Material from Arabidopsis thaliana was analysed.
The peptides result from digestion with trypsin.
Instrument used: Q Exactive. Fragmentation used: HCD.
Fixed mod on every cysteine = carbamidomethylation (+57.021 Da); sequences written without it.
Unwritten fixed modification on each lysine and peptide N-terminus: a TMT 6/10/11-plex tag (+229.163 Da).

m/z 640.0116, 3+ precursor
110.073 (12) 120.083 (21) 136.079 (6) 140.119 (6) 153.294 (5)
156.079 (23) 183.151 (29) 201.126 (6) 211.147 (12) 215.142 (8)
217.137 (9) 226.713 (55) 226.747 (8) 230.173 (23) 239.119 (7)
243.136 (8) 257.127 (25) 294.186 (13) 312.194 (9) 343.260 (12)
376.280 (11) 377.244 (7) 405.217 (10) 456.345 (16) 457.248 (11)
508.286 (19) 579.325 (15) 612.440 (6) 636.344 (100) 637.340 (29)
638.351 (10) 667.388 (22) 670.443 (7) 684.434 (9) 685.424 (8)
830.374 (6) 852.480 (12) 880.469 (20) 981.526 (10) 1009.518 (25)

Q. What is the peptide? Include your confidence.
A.
* FMAGPFEIEPITVTH | 0.99

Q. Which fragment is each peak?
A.
ion	m/z
y1	156.079
y2	257.127
y4	457.248
y6	667.388
b1	377.244
b2	508.286
b3	579.325
b4	636.344
b6	880.469
b7	1009.518
y2-H2O	239.119
a6	852.480
a7	981.526
int PI-CO	183.151
int TV	201.126
int PI	211.147
int IT	215.142
int EI	243.136
int PIT-H2O	294.186
int PIT	312.194
imm(H)	110.073
imm(F)	120.083
whole tag	230.173
b4 iso1	637.340
b4 iso2	638.351

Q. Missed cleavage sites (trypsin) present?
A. No, none.